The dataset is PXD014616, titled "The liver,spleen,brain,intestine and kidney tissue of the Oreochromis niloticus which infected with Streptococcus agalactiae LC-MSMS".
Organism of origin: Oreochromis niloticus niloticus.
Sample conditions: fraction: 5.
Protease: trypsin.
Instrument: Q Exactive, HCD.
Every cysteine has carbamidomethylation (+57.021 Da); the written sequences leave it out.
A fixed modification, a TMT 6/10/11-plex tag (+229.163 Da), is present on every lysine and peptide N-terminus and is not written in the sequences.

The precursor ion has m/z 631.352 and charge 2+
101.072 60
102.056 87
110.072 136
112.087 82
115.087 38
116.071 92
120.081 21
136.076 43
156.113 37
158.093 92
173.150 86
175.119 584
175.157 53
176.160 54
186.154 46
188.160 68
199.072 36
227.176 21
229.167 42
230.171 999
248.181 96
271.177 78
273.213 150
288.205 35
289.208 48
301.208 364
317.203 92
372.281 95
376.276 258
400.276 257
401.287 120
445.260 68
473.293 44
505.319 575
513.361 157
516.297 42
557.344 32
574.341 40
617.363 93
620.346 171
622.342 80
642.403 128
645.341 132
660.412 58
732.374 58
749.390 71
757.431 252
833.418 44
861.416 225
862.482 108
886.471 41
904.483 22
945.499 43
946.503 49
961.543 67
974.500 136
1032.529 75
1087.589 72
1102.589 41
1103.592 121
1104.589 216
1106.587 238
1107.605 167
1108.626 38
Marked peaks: [(175.119, "y1 +R"), (288.205, "y2 +L"), (401.287, "y3 +L"), (617.363, "y5 +SE"), (945.499, "y8 +QAE"), (317.203, "b1 +S"), (445.260, "b2 +Q"), (516.297, "b3 +A"), (645.341, "b4 +E"), (732.374, "b5 +S"), (861.416, "b6 +E"), (974.500, "b7 +L"), (1087.589, "b8 +L"), (158.093, "y1-NH3"), (271.177, "y2-NH3"), (289.208, "a1"), (833.418, "a6"), (946.503, "a7"), (622.342, "parent-H2O²⁺"), (101.072, "immonium Q"), (102.056, "immonium E"), (112.087, "immonium R-NH3"), (230.171, "intact tag")]
Proposed sequence: SQAESELLR - 99%
Modifications: only the fixed ones | Molecular formula: C50[13C]4H93N14[15N]O19 | Calculated monoisotopic mass: 1260.6877 Da | Intensity explained: 42% | Bonds covered: 8 of 8 | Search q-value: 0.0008 | From protein: Small ribosomal subunit protein mS31 (mrps31, I3JD91) | Residues: 202-210 | Neutral mass: 1260.689 Da